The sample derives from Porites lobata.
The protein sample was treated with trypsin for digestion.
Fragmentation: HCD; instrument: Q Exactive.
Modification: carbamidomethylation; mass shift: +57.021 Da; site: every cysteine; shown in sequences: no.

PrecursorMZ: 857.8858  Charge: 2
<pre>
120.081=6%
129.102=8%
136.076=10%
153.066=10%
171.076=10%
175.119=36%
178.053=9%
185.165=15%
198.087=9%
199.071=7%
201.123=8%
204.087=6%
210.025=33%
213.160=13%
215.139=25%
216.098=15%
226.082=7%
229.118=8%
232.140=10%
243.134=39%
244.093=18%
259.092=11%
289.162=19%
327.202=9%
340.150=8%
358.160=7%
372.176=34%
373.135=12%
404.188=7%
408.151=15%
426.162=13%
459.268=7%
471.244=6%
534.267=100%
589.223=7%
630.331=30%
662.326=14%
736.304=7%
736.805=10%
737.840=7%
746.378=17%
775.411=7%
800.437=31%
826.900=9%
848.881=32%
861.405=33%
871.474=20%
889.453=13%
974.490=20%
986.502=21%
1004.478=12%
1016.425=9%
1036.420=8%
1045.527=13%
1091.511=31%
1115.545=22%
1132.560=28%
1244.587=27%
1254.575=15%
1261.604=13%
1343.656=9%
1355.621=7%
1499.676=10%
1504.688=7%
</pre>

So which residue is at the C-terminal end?
R = arginine.

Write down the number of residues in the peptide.
15 residues long.

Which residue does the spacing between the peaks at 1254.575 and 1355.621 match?
The gap amounts to 101.046; the matching residue is threonine (T) at residue mass 101.048.

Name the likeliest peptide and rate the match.
1. QSGSTYSDNLQPFDR: 99%

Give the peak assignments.
imm F (120.081); imm Y (136.076); y1 (175.119); b2-H2O (198.087); b2-NH3 (199.071); b2 (216.098); y4 (534.267); y5 (662.326); y6 (775.411); precursor-H2O++ (848.881); y7 (889.453); y8 (1004.478); b10-NH3 (1036.420); y9 (1091.511); y10 (1254.575); y11 (1355.621); y13 (1499.676)

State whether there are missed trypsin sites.
No site was missed.

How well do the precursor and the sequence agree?
Theoretical m/z = 857.8870, thus error = -1.4 ppm.

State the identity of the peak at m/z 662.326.
The ion y5 accounts for m/z 662.326: the last 5 residues (QPFDR), charge 1+.

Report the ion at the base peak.
The ion observed at m/z 534.267 is y4. It represents the last 4 residues (PFDR), charge 1+.